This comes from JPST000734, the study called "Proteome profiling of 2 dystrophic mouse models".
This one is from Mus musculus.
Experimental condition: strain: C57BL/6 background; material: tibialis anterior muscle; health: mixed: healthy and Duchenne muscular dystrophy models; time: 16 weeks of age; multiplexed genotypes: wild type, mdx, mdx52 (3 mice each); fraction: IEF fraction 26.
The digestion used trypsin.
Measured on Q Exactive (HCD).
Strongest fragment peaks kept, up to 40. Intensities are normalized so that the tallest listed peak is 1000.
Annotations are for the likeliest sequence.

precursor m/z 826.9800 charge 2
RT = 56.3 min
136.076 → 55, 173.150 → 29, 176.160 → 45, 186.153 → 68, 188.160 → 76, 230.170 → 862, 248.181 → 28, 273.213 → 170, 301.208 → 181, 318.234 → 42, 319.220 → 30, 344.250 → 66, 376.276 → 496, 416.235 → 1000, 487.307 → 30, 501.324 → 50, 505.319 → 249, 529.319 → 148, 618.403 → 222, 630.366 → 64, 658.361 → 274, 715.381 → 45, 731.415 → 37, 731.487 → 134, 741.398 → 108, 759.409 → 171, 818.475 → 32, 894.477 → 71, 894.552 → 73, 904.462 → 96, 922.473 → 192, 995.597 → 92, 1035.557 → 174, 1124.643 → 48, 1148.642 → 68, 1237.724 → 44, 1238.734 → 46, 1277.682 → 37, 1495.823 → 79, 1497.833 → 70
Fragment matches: y1 +K[+229.1629] 376.276; y2 +E 505.319; y3 +L 618.403; y4 +L 731.487; y5 +Y 894.552; y6 +T 995.597; y7 +E 1124.643; y8 +I 1237.724; b1 +[+229.1629]-A 301.208; b2 +D 416.235; b3 +I 529.319; b4 +E 658.361; b5 +T 759.409; b6 +Y 922.473; b7 +L 1035.557; b8 +L 1148.642; b9 +E 1277.682; y2-H2O 487.307; b5-H2O 741.398; b6-H2O 904.462; a1 273.213; a3 501.324; a4 630.366; a5 731.415; a6 894.477; immonium Y 136.076; cleaved tag 230.170; y8 M+1 1238.734
What it could be:
#1 [+229.1629]-ADIETYLLEK[+229.1629]	0.99
Elemental formula: C70[13C]8H127N13[15N]2O23
Theoretical neutral mass: 1651.9438 Da
Share of listed intensity explained: 89%
Bond coverage: 9 of 9
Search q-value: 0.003
Observed mass: 1651.945 Da
Residues the ladder does not order: none